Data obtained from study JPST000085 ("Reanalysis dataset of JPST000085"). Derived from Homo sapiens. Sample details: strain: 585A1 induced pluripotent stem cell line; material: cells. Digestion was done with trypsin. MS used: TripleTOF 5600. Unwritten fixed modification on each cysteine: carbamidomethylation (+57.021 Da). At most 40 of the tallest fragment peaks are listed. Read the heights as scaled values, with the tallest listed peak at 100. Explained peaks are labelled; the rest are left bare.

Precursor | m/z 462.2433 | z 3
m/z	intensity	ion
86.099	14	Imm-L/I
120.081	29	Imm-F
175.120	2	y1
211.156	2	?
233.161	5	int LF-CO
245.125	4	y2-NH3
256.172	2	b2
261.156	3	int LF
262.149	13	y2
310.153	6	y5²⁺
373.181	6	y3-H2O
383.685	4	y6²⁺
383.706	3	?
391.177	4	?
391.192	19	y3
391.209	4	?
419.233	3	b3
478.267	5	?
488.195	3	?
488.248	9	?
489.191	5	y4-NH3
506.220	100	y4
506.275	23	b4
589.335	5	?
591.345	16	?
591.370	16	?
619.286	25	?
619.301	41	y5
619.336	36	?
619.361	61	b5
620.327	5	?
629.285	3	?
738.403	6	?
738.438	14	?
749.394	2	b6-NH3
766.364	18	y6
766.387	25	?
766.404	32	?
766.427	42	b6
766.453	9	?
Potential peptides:
1) RVYSLFLDESR [very high]
Chemical formula: C62H97N17O19
Theoretical neutral mass: 1383.7147 Da
Precursor mass error: -4.8 ppm
Share of listed intensity explained: 64%
Backbone bonds with an ion: 9 of 10
Source protein: RuvB-like 2 (RUVBL2, Q9Y230)
Species: Homo sapiens
Measured neutral mass: 1383.708 Da
Order taken from the database: R1-V2